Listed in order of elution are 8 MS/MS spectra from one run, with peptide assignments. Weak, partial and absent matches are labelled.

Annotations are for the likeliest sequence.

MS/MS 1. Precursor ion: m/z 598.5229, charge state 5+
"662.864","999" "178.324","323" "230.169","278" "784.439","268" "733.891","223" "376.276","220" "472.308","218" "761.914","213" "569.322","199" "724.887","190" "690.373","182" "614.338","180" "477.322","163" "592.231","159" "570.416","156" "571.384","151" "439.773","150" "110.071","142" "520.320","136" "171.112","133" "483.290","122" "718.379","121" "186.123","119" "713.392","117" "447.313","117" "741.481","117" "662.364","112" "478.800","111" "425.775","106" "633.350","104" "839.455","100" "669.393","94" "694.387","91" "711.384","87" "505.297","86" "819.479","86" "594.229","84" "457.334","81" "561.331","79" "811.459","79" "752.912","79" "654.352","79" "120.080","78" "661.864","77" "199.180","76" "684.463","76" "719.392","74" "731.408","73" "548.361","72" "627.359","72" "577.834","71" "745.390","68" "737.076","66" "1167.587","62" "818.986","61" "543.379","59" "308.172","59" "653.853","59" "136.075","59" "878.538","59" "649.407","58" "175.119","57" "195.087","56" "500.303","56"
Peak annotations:
| m/z | ion |
|---|---|
| 376.276 | y1 +K(+229.16) |
| 477.322 | y2 +T |
| 548.361 | y3 +A |
| 483.290 | y6(2+) +RNF |
| 614.338 | y8(2+) +FD |
| 662.864 | y9(2+) +P |
| 713.392 | y10(2+) +T |
| 761.914 | y11(2+) +P |
| 472.308 | b2 +K(+229.16)N |
| 684.463 | b4 +VL |
| 741.481 | b5 +G |
| 878.538 | b6 +H |
| 439.773 | b6(2+) |
| 505.297 | b7(2+) +M |
| 569.322 | b8(2+) +Q |
| 633.350 | b9(2+) +Q |
| 661.864 | b10(2+) +G |
| 690.373 | b11(2+) +G |
| 733.891 | b12(2+) +S |
| 653.853 | y9-H2O(2+) |
| 654.352 | y9-NH3(2+) |
| 752.912 | y11-H2O(2+) |
| 724.887 | b12-H2O(2+) |
| 543.379 | a3 |
| 171.112 | internal LG |
| 195.087 | internal GH |
| 308.172 | internal LGH |
| 110.071 | immonium H |
| 120.080 | immonium F |
| 230.169 | tag ion |
| 662.364 | b10(2+) M+1 |
Proposed peptides:
1. K(+229.16)NVLGHMQQGGSPTPFDRNFATK(+229.16) (near certain, 98%)
Calculated mass: 2987.5805 Da; Protein: ATP-dependent 6-phosphofructokinase, muscle type (PFKM, P08237); Position in protein: 656-678; Residues whose order the peaks leave open: K1-N2, V3-L4, F16-D17, R18-F20

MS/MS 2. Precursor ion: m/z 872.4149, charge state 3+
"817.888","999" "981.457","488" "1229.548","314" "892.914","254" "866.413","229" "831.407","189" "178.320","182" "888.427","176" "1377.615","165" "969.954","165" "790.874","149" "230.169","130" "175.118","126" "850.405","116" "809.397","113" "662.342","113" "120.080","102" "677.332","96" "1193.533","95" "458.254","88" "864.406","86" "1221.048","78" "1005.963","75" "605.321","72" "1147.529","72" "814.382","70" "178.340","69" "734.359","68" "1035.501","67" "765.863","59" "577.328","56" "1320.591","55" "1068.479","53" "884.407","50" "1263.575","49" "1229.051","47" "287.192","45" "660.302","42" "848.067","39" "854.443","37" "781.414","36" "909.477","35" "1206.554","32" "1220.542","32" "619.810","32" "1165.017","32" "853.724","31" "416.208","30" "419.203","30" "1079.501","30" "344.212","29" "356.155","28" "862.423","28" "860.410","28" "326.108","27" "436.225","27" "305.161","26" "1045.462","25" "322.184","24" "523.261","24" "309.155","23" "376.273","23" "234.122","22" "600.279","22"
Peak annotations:
| m/z | ion |
|---|---|
| 175.118 | y1 +R |
| 322.184 | y2 +F |
| 436.225 | y3 +N |
| 523.261 | y4 +S |
| 677.332 | y6 +PG |
| 734.359 | y7 +G |
| 831.407 | y8 +P |
| 416.208 | y8(2+) |
| 888.427 | y9 +G |
| 1035.501 | y10 +F |
| 1206.554 | y12 +GN |
| 1263.575 | y13 +G |
| 1320.591 | y14 +G |
| 1377.615 | y15 +G |
| 817.888 | y17(2+) +SR(+14.02) |
| 1005.963 | y21(2+) |
| 1079.501 | y22(2+) +F |
| 1165.017 | y24(2+) +GN |
| 287.192 | b1 +(+229.16)-G |
| 344.212 | b2 +G |
| 458.254 | b3 +N |
| 605.321 | b4 +F |
| 662.342 | b5 +G |
| 809.397 | b6 +F |
| 981.457 | b8 +GD |
| 1068.479 | b9 +S |
| 619.810 | b10(2+) +R(+14.02) |
| 790.874 | b15(2+) |
| 864.406 | b16(2+) +F |
| 892.914 | b17(2+) +G |
| 969.954 | b19(2+) +PG |
| 1147.529 | b23(2+) |
| 1221.048 | b24(2+) +F |
| 305.161 | y2-NH3 |
| 419.203 | y3-NH3 |
| 660.302 | y6-NH3 |
| 814.382 | y8-NH3 |
| 765.863 | y16-NH3(2+) |
| 884.407 | b17-NH3(2+) |
| 577.328 | a4 |
| 781.414 | a6 |
| 866.413 | precursor-H2O(3+) |
| 309.155 | internal GPGP |
| 356.155 | internal PGSN |
| 120.080 | immonium F |
| 230.169 | tag ion |
Proposed peptides:
1. (+229.16)-GGNFGFGDSR(+14.02)GGGGNFGPGPGSNFR (very likely, 90%)
Calculated mass: 2614.2264 Da; Protein: Heterogeneous nuclear ribonucleoproteins A2/B1 (HNRNPA2B1, P22626); Position in protein: 204-228; Residues whose order the peaks leave open: G7-D8, G14-N15, P20-G21

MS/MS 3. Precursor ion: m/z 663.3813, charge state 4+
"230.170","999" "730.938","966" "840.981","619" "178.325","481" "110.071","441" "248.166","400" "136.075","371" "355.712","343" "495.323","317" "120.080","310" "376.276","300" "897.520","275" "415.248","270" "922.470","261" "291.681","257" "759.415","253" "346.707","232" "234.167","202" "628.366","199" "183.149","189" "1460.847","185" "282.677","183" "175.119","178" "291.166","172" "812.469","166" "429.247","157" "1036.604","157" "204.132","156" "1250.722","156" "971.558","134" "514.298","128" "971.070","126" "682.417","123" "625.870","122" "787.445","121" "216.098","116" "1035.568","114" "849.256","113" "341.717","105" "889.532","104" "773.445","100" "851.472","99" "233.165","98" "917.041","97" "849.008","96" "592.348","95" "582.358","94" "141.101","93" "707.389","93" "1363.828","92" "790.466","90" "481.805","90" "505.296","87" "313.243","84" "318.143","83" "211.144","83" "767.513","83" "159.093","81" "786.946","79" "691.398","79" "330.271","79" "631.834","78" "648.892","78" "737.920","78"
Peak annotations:
| m/z | ion |
|---|---|
| 175.119 | y1 +R |
| 790.466 | y4 +EK(+229.16)E |
| 889.532 | y5 +V |
| 1036.604 | y6 +F |
| 1250.722 | y8 +TL |
| 625.870 | y8(2+) |
| 1363.828 | y9 +I |
| 682.417 | y9(2+) |
| 1460.847 | y10 +P |
| 730.938 | y10(2+) |
| 812.469 | y11(2+) +Y |
| 840.981 | y12(2+) +G |
| 897.520 | y13(2+) +I |
| 971.070 | y14(2+) +F |
| 495.323 | b2 +K(+229.16)H |
| 248.166 | b2(2+) |
| 582.358 | b3 +S |
| 291.681 | b3(2+) |
| 355.712 | b4(2+) +Q |
| 429.247 | b5(2+) +F |
| 514.298 | b7(2+) +IG |
| 773.445 | y4-NH3 |
| 282.677 | b3-H2O(2+) |
| 346.707 | b4-H2O(2+) |
| 505.296 | b7-H2O(2+) |
| 330.271 | a1 |
| 183.149 | internal PI-CO |
| 211.144 | internal PI |
| 216.098 | internal SQ |
| 318.143 | internal GYP |
| 110.071 | immonium H |
| 120.080 | immonium F |
| 136.075 | immonium Y |
| 230.170 | tag ion |
Proposed peptides:
1. K(+229.16)HSQFIGYPITLFVEK(+229.16)ER (very likely, 95%)
Calculated mass: 2649.5048 Da; Protein: Heat shock protein HSP 90-alpha (HSP90AA1, P07900); Position in protein: 209-226; Residues whose order the peaks leave open: K1-H2, T11-L12, E15-E17

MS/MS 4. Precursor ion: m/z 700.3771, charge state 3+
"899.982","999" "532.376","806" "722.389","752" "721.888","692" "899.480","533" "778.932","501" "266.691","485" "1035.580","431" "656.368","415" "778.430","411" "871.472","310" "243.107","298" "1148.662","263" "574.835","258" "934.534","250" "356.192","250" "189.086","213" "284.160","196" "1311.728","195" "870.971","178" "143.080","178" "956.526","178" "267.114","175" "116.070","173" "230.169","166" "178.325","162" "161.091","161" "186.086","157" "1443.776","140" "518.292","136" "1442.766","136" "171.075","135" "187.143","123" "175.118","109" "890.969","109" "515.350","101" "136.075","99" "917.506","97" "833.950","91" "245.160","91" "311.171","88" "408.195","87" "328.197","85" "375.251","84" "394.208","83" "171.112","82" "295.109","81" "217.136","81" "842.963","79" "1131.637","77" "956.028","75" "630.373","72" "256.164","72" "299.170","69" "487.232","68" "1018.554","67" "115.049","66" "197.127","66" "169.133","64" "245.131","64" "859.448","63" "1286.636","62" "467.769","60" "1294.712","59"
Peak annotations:
| m/z | ion |
|---|---|
| 175.118 | y1 +R |
| 532.376 | y2 +K(+229.16) |
| 266.691 | y2(2+) |
| 934.534 | y6 |
| 467.769 | y6(2+) |
| 1035.580 | y7 +T |
| 518.292 | y7(2+) |
| 1148.662 | y8 +L |
| 574.835 | y8(2+) |
| 1311.728 | y9 +Y |
| 656.368 | y9(2+) |
| 1442.766 | y10 +M |
| 721.888 | y10(2+) |
| 778.430 | y11(2+) +I |
| 870.971 | y13(2+) +GQ |
| 899.480 | y14(2+) +G |
| 956.028 | y15(2+) +I |
| 189.086 | b2 +ST |
| 515.350 | y2-NH3 |
| 630.373 | y3-NH3 |
| 917.506 | y6-NH3 |
| 1018.554 | y7-NH3 |
| 1131.637 | y8-NH3 |
| 1294.712 | y9-NH3 |
| 833.950 | y12-NH3(2+) |
| 890.969 | y14-NH3(2+) |
| 171.075 | b2-H2O |
| 284.160 | b3-H2O |
| 161.091 | a2 |
| 115.049 | internal GG |
| 171.112 | internal IG |
| 186.086 | internal GQ |
| 217.136 | internal IM-CO |
| 243.107 | internal GGQ |
| 245.131 | internal IM |
| 267.114 | internal MY-CO |
| 295.109 | internal MY |
| 299.170 | internal GQI |
| 356.192 | internal IGGQ |
| 408.195 | internal IMY |
| 136.075 | immonium Y |
| 230.169 | tag ion |
| 722.389 | y10(2+) M+1 |
| 778.932 | y11(2+) M+1 |
| 871.472 | y13(2+) M+1 |
| 899.982 | y14(2+) M+1 |
| 1443.776 | y10 M+1 |
Proposed peptides:
1. STIGGQIMYLTGMVDK(+229.16)R (near certain, 99%)
Calculated mass: 2098.1118 Da; Protein: Eukaryotic peptide chain release factor GTP-binding subunit ERF3A (GSPT1, P15170); Position in protein: 88-104; Residues whose order the peaks leave open: S1-T2, G5-Q6, G12-D15

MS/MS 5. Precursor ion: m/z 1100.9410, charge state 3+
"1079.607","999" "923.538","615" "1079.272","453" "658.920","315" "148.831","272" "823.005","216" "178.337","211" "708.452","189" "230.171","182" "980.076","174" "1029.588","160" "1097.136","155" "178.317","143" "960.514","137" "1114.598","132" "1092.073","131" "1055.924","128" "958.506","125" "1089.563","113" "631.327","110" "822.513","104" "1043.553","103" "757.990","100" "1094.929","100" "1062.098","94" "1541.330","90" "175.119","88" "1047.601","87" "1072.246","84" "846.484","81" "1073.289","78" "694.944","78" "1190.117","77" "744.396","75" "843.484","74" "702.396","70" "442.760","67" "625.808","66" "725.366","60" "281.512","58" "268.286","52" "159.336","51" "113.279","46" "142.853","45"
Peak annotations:
| m/z | ion |
|---|---|
| 175.119 | y1 +R |
| 846.484 | y7 |
| 960.514 | y8 +N |
| 658.920 | b5(2+) |
| 708.452 | b6(2+) +V |
| 757.990 | b7(2+) +V |
| 822.513 | b8(2+) +E |
| 923.538 | b10(2+) +SD |
| 980.076 | b11(2+) +L |
| 1097.136 | b13(2+) +YA |
| 1089.563 | y9-H2O |
| 1114.598 | y10-CH4SO |
| 1079.272 | precursor-CH4SO(3+) |
| 1094.929 | precursor-NH3(3+) |
| 230.171 | tag ion |
| 1079.607 | precursor-CH4SO(3+) M+1 |
Proposed peptides:
1. (+229.16)-K(+229.16)K(+229.16)GWEVVESDLYAM(+15.99)NFNPIISR with an M+1 precursor (very likely, 90%)
Calculated mass: 3298.7993 Da; Protein: NAD(P)H dehydrogenase [quinone] 1 (NQO1, P15559); Position in protein: 32-53; Residues whose order the peaks leave open: K1-E5, S9-D10, Y12-A13, F16-S21

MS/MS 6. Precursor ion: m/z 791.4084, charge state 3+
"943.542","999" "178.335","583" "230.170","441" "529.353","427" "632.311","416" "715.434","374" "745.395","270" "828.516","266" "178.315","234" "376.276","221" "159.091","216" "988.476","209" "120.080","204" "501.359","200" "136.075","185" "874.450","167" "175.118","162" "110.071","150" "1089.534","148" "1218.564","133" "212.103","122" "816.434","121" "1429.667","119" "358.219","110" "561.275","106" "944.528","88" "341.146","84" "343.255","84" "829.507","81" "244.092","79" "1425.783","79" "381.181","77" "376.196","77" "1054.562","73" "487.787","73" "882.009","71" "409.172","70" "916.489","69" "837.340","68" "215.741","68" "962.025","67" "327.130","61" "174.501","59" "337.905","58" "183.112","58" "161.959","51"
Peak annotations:
| m/z | ion |
|---|---|
| 175.118 | y1 +R |
| 376.196 | y3 +NS |
| 561.275 | y5 +NA |
| 632.311 | y6 +A |
| 745.395 | y7 +I |
| 874.450 | y8 +E |
| 988.476 | y9 +N |
| 1089.534 | y10 +T |
| 1218.564 | y11 +E |
| 1429.667 | y13 +PN |
| 529.353 | b2 +(+229.16)-K(+72.02)V |
| 715.434 | b3 +W |
| 358.219 | b3(2+) |
| 828.516 | b4 +L |
| 943.542 | b5 +D |
| 501.359 | a2 |
| 212.103 | internal PN |
| 244.092 | internal NE |
| 327.130 | internal DPN |
| 341.146 | internal PNE |
| 159.091 | immonium W |
| 230.170 | tag ion |
Proposed peptides:
1. (+229.16)-K(+72.02)VWLDPNETNEIANANSR (likely, 75%)

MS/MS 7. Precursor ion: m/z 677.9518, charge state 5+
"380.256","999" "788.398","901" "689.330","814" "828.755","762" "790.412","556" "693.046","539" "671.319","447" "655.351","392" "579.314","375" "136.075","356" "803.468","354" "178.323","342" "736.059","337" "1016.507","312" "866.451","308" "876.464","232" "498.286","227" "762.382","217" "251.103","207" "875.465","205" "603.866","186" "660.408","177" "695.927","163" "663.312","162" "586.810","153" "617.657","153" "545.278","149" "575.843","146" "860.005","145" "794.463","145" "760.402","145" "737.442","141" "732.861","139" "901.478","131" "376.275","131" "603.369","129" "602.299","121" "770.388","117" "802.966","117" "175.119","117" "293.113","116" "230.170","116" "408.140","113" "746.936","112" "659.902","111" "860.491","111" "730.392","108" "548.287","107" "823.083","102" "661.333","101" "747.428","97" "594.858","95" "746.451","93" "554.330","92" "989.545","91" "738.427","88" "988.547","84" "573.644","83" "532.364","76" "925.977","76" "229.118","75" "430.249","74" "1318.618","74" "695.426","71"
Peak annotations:
| m/z | ion |
|---|---|
| 175.119 | y1 +R |
| 380.256 | y5(2+) |
| 575.843 | y8(2+) +LYD |
| 498.286 | y11(3+) +ARD |
| 579.314 | y13(3+) +QD |
| 925.977 | y14(2+) +D |
| 617.657 | y14(3+) |
| 655.351 | y15(3+) +I |
| 693.046 | y16(3+) +L |
| 736.059 | y17(3+) +E |
| 790.412 | y18(3+) +Y |
| 828.755 | y19(3+) +D |
| 866.451 | y20(3+) +I |
| 430.249 | b2 +(+229.16)-AE |
| 545.278 | b3 +D |
| 602.299 | b4 +G |
| 689.330 | b5 +S |
| 788.398 | b6 +V |
| 901.478 | b7 +I |
| 1016.507 | b8 +D |
| 671.319 | b5-H2O |
| 770.388 | b6-H2O |
| 661.333 | a5 |
| 760.402 | a6 |
| 229.118 | internal ID |
| 293.113 | internal YE |
| 408.140 | internal DYE |
| 136.075 | immonium Y |
| 230.170 | tag ion |
Proposed peptides:
1. (+229.16)-AEDGSVIDYELIDQDARDLYDAGVK(+229.16)R with an M+1 precursor (near certain, 99%)
Calculated mass: 3383.7251 Da; Protein: Annexin A2 (ANXA2, P07355); Position in protein: 180-205; Residues whose order the peaks leave open: A1-E2, Q14-D15, A16-D18, L19-D21, A22-K25

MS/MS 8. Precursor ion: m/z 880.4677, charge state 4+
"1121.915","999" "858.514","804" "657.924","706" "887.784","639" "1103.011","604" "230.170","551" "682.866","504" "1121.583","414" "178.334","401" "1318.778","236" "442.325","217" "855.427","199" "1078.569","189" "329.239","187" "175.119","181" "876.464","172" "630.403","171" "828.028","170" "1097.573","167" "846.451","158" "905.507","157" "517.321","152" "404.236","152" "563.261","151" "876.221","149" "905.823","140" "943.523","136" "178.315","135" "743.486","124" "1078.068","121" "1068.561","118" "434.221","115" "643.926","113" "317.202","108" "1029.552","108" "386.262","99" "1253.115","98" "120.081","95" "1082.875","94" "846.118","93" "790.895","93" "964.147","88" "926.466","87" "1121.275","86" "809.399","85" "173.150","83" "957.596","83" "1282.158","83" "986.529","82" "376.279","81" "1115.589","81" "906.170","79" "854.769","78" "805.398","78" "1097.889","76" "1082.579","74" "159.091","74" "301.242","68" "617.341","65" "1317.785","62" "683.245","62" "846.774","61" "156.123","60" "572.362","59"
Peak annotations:
| m/z | ion |
|---|---|
| 175.119 | y1 +R |
| 434.221 | y3 +C(+57.02)V |
| 563.261 | y4 +E |
| 805.398 | y6 +LE |
| 617.341 | y8(2+) +AK(+229.16) |
| 682.866 | y9(2+) +M |
| 790.895 | y11(2+) +TD |
| 855.427 | y12(2+) +E |
| 1103.011 | y16(2+) |
| 854.769 | y17(3+) +K(+229.16) |
| 887.784 | y18(3+) +V |
| 317.202 | b1 +(+229.16)-S |
| 404.236 | b2 +S |
| 517.321 | b3 +I |
| 630.403 | b4 +L |
| 743.486 | b5 +L |
| 858.514 | b6 +D |
| 957.596 | b7 +V |
| 657.924 | b8(2+) +K(+229.16) |
| 905.507 | b12(2+) |
| 1078.068 | b15(2+) +ETD |
| 1082.579 | b22(3+) |
| 1115.589 | b23(3+) +V |
| 876.221 | precursor-NH3(4+) |
| 572.362 | internal DVK(+229.16) |
| 159.091 | immonium W |
| 230.170 | tag ion |
| 876.464 | precursor-NH3(4+) M+1 |
| 1078.569 | b15(2+) M+1 |
Proposed peptides:
1. (+229.16)-SSILLDVK(+229.16)PWD(-18.01)DETDMAK(+229.16)LEEC(+57.02)VR (toss-up, 45%)
2. (+229.16)-SSILLDVK(+229.16)PWDD(-18.01)ETDMAK(+229.16)LEEC(+57.02)VR (toss-up, 45%)
The fragments leave the site open.
Protein: Elongation factor 1-beta (EEF1B2, P24534); Position in protein: 140-163

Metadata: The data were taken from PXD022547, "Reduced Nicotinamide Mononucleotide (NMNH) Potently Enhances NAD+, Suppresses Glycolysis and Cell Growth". The sample was taken from Homo sapiens. Experimental condition: material: cultured cells. Digested with trypsin. Mass spectrometer Orbitrap Fusion Lumos, fragmentation HCD.